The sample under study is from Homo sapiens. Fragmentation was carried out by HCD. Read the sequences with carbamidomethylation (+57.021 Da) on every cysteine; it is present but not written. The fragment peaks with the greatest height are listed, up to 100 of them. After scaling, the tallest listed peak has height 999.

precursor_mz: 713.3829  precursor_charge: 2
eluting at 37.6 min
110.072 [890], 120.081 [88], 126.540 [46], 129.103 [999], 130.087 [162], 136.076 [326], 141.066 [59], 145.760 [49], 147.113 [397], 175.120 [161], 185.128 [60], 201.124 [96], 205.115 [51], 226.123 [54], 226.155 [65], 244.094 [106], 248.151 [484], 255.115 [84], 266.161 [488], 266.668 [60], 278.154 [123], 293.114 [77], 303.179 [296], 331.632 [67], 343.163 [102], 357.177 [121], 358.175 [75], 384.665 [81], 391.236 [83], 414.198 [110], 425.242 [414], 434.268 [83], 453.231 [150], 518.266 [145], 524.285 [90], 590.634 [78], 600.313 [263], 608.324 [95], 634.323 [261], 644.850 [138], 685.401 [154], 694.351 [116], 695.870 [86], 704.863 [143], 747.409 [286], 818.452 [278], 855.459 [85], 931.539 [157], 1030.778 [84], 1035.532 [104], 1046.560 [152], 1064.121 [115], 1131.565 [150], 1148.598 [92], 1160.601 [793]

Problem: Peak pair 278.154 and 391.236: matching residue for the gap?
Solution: The residue matching the gap of 113.082 is leucine or isoleucine (L/I), residue mass 113.084.

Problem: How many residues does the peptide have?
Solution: Residues: 12.

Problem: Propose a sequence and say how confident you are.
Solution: HKNDIAINELMK (very high, 99%)

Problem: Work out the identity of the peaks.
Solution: 110.072 is Imm-H; 129.103 is y1-H2O; 130.087 is y1-NH3; 147.113 is y1; 185.128 is internal IA; 244.094 is internal NE; 248.151 is b2-H2O; 266.161 is b2; 278.154 is y2; 343.163 is internal NDI; 357.177 is internal INE; 358.175 is internal KND; 391.236 is y3; 414.198 is internal NDIA; 518.266 is b9 2+; 608.324 is b5; 634.323 is y5; 644.850 is y11 2+; 704.863 is parent-NH3 2+; 747.409 is y6; 818.452 is y7; 931.539 is y8; 1035.532 is b9; 1046.560 is y9; 1131.565 is b10-NH3; 1148.598 is b10; 1160.601 is y10